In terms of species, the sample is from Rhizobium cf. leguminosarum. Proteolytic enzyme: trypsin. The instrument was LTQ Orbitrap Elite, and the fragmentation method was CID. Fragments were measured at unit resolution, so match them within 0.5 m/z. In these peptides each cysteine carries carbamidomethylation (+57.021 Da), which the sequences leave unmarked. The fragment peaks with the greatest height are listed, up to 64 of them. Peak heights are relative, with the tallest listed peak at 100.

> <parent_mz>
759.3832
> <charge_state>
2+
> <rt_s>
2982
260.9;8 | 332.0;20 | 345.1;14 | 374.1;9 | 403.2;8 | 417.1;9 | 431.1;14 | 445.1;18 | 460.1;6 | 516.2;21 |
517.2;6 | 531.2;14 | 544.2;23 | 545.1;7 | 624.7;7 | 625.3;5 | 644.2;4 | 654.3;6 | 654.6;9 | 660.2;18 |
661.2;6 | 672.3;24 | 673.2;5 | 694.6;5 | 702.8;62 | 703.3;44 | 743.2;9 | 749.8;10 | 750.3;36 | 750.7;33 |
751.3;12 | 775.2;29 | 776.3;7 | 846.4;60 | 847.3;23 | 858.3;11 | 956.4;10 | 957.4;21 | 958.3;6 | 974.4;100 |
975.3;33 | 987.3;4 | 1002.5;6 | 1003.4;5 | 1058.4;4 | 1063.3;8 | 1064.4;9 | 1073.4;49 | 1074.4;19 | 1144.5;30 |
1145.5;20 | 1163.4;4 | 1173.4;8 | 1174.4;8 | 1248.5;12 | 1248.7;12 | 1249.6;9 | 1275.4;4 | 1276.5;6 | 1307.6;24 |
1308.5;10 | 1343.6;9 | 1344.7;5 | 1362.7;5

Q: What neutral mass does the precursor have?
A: 1516.752 Da = 2 × (m/z − 1.00728).

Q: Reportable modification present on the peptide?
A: None to report.

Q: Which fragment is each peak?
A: y9 974.4, y13++ 702.8, y8 846.4, y10 1073.4, p-H2O++ 750.3, y9 M+1 975.3, y11 1144.5, y7 775.2, b6 672.3, y12 1307.6, b5 544.2, y8 M+1 847.3, y9-NH3 957.4, a5 516.2, y11 M+1 1145.5, y10 M+1 1074.4, b4 445.1, y6 660.2, y5 531.2, y3 345.1, b8 858.3, y12 M+1 1308.5, y9-H2O 956.4, b7 743.2, a4 417.1, b3 374.1, b13 1343.6, b11 1173.4, y7 M+1 776.3, b5 M+1 545.1, b6-H2O 654.3, y9-NH3 M+1 958.3, y4 460.1, y6 M+1 661.2, b6 M+1 673.2, b13 M+1 1344.7, b10 1058.4, a6 644.2, b9 987.3

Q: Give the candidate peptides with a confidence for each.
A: LPYAVQADEADAVR
Estimated probability: 99%
Close rivals: -